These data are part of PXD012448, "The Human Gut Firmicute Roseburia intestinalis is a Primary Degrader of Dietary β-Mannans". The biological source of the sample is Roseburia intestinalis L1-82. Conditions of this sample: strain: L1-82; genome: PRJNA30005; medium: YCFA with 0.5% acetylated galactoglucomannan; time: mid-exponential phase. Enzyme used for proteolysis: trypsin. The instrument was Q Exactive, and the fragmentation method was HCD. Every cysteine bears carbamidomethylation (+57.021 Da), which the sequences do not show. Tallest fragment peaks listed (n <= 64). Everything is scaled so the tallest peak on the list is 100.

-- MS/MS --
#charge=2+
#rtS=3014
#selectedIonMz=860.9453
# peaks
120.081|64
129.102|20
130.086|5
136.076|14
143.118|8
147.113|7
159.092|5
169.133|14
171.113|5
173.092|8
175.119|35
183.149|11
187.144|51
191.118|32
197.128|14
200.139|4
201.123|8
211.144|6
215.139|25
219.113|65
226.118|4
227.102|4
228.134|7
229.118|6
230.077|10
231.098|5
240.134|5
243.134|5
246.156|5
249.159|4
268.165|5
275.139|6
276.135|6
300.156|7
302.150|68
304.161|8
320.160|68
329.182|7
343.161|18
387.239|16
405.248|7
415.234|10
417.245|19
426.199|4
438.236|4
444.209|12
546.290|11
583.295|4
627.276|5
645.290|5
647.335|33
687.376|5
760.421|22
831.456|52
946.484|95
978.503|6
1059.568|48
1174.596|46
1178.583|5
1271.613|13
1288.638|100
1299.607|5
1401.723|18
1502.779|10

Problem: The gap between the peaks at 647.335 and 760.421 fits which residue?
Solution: gap=113.086; residue=leucine or isoleucine (L/I); residue mass=113.084

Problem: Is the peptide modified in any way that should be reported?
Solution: Nope.

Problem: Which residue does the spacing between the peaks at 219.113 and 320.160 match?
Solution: The peaks are 101.047 apart, matching threonine (T) with residue mass 101.048.

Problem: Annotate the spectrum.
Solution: 175.119 is y1 +R, 304.161 is y2 +E, 417.245 is y3 +L, 546.290 is y4 +E, 647.335 is y5 +T, 760.421 is y6 +I, 831.456 is y7 +A, 946.484 is y8 +D, 1059.568 is y9 +I, 1174.596 is y10 +D, 1288.638 is y11 +N, 1401.723 is y12 +I, 1502.779 is y13 +T, 219.113 is b2 +FA, 320.160 is b3 +T, 1271.613 is y11-NH3, 302.150 is b3-H2O, 415.234 is b4-H2O, 645.290 is b6-NH3, 191.118 is a2, 173.092 is AT internal, 187.144 is TI-CO internal, 197.128 is TI-H2O internal, 200.139 is IN-CO internal, 201.123 is DI-CO internal, 215.139 is TI internal, 228.134 is IN internal, 229.118 is DI internal, 230.077 is ND internal, 231.098 is TE internal, 243.134 is EL internal, 300.156 is IDA internal, 329.182 is TIN internal, 343.161 is IND internal, 444.209 is TIND internal, 120.081 is imm(F)

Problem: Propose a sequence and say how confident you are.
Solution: FATINDIDAITELER (firm, 99%)

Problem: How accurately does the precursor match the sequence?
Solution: The error is +4.7 ppm relative to the theoretical m/z of 860.9412.